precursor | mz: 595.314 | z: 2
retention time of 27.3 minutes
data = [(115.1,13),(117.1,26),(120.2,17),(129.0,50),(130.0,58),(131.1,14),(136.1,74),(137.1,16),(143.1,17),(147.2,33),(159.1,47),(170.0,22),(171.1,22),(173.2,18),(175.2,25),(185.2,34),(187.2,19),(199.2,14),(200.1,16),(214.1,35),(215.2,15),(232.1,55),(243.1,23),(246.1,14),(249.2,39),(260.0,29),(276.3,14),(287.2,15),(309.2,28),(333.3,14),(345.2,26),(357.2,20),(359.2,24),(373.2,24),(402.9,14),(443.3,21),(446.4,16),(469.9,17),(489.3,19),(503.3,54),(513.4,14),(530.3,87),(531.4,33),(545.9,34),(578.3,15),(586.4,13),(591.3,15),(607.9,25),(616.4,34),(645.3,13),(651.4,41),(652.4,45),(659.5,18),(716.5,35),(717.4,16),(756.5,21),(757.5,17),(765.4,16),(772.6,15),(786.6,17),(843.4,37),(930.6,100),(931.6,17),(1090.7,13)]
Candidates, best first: {"VC(+57.02)SGGIIGLGEK": "99%"}
PTMs: carbamidomethylation on C2 | Matched intensity: 29% | Backbone bonds with an ion: 10 of 11 | Observed mass: 1188.613 Da
Fragment matches:
- 147.2: y1
- 232.1: a2
- 260.0: b2
- 276.3: y2
- 333.3: y3
- 443.3: b5-H2O
- 446.4: y4
- 503.3: y5
- 545.9: y11²⁺
- 586.4: precursor-H2O²⁺
- 616.4: y6
- 786.6: y8
- 843.4: y9
- 930.6: y10
- 931.6: y10+i
- 1090.7: y11

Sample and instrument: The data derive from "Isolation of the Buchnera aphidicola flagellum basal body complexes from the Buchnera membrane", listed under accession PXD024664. Taxon: Buchnera aphidicola str. APS (Acyrthosiphon pisum). Proteolysis was carried out with trypsin. Instrument: Orbitrap Fusion. Fragment tolerance: 0.5 m/z.